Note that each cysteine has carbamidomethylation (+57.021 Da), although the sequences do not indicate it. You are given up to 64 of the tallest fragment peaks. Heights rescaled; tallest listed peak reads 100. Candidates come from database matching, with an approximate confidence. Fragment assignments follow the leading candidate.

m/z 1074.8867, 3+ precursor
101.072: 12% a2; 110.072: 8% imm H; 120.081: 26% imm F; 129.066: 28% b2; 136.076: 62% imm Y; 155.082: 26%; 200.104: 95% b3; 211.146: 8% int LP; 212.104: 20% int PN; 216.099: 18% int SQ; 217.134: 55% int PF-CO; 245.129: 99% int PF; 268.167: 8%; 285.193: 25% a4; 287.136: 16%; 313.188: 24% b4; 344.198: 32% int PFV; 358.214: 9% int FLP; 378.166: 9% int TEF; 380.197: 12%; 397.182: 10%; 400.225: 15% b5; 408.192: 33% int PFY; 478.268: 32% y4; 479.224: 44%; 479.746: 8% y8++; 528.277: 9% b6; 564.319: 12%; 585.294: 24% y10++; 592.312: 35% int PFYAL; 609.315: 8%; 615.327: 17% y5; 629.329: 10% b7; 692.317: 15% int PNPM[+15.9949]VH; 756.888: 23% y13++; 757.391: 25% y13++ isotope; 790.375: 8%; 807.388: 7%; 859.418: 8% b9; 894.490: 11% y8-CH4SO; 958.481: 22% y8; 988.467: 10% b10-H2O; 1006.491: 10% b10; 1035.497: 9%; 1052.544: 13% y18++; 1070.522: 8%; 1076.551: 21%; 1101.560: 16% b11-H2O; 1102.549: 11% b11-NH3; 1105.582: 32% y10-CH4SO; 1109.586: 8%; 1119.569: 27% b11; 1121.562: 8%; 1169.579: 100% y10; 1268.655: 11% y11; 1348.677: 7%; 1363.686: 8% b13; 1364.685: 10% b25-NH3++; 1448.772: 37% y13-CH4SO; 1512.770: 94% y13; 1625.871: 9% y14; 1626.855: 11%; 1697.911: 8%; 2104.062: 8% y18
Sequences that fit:
1) GAALSQTTEFLPFYALPFVPNPM[+15.9949]VHPSFK, probability 0.99
PTMs: oxidation on M23 | Theoretical neutral mass: 3221.6260 Da | Error: +3.8 ppm | Organism: Homo sapiens | Neutral mass: 3221.638 Da | Residues whose order the peaks leave open: G1-A2, T8-E9, P12-F13, Y14-A15, P17-F18, P20-N21, P22-V24, P26-K29

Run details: The sample comes from Homo sapiens. Sample details: material: cells; extract: HLA class I bound peptides (immunoprecipitation); fraction: SCX fraction 3. Acquired with HCD fragmentation.